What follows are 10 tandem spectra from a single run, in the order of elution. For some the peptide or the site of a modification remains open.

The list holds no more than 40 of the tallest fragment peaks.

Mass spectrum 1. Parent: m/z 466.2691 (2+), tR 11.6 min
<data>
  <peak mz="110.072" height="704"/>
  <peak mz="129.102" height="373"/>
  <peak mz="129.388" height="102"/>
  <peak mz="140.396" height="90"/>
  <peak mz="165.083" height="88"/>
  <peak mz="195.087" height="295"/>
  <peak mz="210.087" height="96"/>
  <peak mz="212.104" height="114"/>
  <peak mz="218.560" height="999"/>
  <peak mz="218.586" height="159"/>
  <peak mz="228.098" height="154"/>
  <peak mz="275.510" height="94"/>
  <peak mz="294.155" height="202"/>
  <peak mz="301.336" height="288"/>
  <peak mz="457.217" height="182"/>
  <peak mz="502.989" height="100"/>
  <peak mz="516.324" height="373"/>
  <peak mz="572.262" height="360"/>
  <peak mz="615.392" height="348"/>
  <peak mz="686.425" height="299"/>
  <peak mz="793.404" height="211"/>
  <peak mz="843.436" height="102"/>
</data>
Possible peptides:
  GSTAVGVRGK (prob. 90%)
Modifications: none
Precursor error: -1.1 ppm
Explained intensity: 27%
Cleavages seen: 3 of 9
Source protein: Proteasome subunit alpha type-7 (Psma7, Q9Z2U0)
Precursor neutral mass: 930.524 Da
Interpreted peaks: 129.102 -> y1-18, 228.098 -> b3-18, 516.324 -> y5, 615.392 -> y6, 686.425 -> y7

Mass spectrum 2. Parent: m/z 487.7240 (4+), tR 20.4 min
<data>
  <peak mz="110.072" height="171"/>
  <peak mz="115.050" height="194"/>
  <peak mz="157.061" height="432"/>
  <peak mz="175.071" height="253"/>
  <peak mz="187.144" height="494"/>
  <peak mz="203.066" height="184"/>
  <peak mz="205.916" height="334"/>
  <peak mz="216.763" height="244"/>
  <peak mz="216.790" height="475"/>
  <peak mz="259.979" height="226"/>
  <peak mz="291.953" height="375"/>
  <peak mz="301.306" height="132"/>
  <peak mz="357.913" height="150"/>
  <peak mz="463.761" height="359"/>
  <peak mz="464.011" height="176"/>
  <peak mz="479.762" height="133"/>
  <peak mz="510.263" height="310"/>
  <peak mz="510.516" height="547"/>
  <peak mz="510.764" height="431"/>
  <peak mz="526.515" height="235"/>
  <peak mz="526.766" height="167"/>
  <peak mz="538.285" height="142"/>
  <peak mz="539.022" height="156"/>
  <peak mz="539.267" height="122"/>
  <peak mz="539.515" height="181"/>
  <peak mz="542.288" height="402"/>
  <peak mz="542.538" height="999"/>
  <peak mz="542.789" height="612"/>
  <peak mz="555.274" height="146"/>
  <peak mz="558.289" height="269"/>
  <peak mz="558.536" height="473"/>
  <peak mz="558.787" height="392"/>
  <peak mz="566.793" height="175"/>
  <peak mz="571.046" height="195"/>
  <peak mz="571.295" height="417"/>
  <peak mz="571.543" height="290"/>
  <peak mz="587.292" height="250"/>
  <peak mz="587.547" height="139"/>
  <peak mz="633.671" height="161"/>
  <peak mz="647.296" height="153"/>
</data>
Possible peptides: none found
Precursor neutral mass: 1946.867 Da

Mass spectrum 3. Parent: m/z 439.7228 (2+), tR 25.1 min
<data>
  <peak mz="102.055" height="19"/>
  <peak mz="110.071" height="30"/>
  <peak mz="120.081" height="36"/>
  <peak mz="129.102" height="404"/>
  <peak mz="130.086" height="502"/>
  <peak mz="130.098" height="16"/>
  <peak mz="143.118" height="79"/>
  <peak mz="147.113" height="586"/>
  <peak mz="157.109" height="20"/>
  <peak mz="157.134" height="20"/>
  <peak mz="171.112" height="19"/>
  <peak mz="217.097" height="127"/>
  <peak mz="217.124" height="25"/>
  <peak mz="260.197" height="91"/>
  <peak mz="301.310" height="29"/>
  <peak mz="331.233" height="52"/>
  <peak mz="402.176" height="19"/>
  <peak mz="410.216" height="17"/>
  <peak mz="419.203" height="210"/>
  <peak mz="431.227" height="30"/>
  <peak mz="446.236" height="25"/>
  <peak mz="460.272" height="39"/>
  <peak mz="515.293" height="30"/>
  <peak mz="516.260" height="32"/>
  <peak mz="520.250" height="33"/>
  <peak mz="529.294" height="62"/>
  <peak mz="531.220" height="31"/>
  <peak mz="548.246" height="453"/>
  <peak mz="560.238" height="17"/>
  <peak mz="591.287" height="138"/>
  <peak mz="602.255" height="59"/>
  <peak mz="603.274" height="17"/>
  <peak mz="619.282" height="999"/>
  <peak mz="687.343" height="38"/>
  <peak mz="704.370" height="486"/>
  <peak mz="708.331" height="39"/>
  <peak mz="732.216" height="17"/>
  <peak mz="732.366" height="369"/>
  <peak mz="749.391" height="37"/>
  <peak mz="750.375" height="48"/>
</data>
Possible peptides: none found
Precursor neutral mass: 877.431 Da

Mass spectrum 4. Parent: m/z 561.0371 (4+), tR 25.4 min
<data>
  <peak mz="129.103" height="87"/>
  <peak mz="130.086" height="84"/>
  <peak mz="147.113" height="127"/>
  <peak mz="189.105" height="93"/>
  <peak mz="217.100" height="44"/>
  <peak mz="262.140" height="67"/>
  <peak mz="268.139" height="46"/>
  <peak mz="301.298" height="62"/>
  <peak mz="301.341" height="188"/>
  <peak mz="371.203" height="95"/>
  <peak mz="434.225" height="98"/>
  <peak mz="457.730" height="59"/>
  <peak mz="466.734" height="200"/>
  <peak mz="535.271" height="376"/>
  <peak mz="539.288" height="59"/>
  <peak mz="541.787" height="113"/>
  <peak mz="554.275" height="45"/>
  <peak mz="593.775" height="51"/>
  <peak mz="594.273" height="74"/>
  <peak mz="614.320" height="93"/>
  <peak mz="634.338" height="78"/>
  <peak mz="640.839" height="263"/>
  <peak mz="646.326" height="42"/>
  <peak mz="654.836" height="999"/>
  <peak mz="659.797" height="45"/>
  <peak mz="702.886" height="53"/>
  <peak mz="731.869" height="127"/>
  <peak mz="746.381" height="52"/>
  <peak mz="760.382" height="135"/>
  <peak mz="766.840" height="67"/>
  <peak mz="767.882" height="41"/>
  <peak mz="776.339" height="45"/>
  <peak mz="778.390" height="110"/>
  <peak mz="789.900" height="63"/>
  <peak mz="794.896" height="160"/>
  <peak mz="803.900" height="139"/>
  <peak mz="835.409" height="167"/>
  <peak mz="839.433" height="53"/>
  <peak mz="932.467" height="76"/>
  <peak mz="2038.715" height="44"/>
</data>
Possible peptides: no confident match
Precursor neutral mass: 2240.119 Da

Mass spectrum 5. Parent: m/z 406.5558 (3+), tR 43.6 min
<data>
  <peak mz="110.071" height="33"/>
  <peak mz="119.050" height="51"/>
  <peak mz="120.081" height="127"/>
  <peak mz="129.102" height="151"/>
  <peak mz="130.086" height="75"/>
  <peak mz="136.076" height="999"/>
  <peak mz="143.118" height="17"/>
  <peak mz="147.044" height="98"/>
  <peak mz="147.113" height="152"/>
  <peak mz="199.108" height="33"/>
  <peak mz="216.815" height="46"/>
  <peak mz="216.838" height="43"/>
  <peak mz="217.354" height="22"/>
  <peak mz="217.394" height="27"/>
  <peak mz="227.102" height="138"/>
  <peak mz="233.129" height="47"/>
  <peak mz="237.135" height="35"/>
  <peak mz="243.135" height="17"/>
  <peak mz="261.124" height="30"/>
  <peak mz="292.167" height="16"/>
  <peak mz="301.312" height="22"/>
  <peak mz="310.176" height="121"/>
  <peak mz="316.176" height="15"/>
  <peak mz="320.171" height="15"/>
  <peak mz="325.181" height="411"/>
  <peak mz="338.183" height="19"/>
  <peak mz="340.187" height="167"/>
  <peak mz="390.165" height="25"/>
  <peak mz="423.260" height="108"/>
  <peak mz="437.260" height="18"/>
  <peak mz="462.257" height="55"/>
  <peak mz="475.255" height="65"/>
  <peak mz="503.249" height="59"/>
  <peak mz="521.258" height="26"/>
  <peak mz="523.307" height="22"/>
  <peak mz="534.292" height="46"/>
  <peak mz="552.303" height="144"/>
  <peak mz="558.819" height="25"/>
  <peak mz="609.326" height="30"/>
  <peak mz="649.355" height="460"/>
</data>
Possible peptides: none found
Precursor neutral mass: 1216.646 Da

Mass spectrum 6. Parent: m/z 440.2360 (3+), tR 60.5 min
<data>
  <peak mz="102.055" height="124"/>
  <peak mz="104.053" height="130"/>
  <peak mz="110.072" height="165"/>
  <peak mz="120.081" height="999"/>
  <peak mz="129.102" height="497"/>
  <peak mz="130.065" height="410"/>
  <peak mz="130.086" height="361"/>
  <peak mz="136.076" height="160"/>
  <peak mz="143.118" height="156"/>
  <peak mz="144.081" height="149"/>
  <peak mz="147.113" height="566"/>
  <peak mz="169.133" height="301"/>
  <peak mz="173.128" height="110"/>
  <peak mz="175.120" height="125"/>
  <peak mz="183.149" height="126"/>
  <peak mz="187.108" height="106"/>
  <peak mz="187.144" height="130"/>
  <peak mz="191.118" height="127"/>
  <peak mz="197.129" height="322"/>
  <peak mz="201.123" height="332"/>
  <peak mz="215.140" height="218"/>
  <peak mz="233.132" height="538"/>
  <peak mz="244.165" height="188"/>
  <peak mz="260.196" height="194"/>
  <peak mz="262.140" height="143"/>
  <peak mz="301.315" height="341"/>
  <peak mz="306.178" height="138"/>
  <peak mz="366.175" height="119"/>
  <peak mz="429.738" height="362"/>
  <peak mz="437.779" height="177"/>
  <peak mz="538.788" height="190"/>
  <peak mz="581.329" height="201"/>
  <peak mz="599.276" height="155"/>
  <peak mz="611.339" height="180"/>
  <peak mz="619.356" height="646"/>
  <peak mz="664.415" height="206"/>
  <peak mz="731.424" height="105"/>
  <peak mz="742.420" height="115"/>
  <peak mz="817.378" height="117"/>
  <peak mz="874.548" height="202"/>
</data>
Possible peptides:
  EIAFPRTDELK (prob. 75%)
  something unlisted (prob. 25%)
Precursor neutral mass: 1317.686 Da
Interpreted peaks: 102.055 -> a1, 120.081 -> imm. F, 129.102 -> y1-18, 130.086 -> y1-17, 147.113 -> y1, 215.140 -> a2, 260.196 -> y2, 429.738 -> y7(2+), 538.788 -> y9(2+), 599.276 -> int(PRTDE)

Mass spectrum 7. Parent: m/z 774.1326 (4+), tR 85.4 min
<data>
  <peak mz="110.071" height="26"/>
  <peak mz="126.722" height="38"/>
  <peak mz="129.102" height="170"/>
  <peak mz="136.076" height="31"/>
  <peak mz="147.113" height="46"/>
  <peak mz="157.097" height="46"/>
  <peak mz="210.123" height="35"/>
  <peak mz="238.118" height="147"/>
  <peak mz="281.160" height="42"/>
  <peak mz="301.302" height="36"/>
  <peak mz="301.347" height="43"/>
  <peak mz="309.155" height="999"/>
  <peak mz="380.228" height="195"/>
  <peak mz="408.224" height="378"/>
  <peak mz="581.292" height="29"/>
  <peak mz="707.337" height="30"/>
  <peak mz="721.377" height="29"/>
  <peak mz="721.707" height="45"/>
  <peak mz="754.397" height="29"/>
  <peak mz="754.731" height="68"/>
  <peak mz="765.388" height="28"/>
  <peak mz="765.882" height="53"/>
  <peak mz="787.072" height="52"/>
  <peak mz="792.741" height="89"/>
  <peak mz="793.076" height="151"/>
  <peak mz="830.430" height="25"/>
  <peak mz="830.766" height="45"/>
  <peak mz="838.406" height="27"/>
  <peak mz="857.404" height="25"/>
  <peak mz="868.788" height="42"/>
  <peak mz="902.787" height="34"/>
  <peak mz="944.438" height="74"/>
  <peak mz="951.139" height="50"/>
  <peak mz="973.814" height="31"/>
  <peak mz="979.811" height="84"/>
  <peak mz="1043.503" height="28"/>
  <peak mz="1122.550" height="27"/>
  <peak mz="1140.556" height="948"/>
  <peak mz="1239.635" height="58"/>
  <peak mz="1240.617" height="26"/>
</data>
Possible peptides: unknown
Precursor neutral mass: 3092.501 Da

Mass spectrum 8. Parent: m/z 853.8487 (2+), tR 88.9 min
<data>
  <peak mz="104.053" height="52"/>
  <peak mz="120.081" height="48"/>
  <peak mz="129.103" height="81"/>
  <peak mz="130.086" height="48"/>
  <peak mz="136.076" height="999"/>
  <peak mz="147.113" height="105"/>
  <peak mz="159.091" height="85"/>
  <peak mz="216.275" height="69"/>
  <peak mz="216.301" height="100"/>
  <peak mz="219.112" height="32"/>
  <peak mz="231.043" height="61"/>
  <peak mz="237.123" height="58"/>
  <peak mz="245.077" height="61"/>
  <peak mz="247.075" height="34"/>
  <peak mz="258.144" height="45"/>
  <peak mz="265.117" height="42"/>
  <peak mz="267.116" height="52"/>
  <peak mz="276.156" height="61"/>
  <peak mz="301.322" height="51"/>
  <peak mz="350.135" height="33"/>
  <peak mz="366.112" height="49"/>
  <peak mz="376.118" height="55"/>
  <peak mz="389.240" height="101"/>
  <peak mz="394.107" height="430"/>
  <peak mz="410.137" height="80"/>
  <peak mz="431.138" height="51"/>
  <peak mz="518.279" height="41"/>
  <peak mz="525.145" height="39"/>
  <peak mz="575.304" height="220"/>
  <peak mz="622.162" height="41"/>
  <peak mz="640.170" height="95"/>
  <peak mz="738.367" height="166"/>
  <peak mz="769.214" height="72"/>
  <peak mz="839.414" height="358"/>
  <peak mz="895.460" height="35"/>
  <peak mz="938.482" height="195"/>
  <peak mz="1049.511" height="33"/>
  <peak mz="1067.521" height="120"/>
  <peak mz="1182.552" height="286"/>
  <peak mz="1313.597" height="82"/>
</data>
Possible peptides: unidentified
Precursor neutral mass: 1705.683 Da

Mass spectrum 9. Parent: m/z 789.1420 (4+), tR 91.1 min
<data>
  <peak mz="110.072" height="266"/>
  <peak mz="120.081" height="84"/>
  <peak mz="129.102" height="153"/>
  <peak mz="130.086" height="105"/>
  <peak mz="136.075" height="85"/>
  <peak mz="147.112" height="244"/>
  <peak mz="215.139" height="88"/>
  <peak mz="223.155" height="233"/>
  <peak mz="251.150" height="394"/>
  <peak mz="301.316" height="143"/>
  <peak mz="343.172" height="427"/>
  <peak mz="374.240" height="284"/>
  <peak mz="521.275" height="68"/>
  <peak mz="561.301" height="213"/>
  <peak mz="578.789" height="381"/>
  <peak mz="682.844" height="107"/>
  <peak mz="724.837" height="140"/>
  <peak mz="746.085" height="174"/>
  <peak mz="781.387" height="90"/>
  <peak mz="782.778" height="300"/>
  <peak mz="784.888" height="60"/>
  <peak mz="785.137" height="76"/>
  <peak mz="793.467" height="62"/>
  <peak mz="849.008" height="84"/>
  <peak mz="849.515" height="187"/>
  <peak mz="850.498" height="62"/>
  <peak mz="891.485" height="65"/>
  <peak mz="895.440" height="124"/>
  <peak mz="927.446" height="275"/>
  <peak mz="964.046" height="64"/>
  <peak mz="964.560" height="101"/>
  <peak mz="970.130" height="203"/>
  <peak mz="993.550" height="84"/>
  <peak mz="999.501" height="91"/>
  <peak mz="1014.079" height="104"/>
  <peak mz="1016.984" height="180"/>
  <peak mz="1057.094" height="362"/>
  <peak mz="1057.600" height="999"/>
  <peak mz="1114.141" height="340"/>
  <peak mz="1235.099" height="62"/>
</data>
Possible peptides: unidentified
Precursor neutral mass: 3152.539 Da

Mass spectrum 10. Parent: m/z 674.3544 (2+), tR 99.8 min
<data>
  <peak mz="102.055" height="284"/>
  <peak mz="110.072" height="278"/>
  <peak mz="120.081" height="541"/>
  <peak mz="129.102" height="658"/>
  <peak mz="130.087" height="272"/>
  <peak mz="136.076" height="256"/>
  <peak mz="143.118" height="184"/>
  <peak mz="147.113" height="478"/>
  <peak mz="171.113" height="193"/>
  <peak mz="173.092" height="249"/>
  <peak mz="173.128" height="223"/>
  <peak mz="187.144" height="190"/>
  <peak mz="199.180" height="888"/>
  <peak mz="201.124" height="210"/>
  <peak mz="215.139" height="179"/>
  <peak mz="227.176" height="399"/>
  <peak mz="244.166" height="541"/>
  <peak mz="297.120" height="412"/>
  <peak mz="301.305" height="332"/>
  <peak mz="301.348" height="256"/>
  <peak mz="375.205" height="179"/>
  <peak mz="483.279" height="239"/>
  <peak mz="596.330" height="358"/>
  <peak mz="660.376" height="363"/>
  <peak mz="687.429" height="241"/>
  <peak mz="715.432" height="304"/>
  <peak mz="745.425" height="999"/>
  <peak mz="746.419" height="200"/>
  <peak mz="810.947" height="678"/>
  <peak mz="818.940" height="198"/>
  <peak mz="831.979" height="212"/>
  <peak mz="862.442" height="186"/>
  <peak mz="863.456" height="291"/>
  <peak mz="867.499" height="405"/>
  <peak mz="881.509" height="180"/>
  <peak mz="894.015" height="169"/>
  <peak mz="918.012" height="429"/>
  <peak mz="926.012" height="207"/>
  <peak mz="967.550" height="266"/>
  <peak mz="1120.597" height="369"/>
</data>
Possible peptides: no peptide assigned
Precursor neutral mass: 1346.694 Da

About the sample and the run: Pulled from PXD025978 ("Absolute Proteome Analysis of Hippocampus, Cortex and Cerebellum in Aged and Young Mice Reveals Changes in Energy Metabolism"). Sample: Mus musculus. Conditions of this sample: strain: C57BL/10J; extract: SDS lysate, MED FASP LysC and trypsin digest. Protein digestion was performed with trypsin. These are HCD spectra acquired on Q Exactive HF.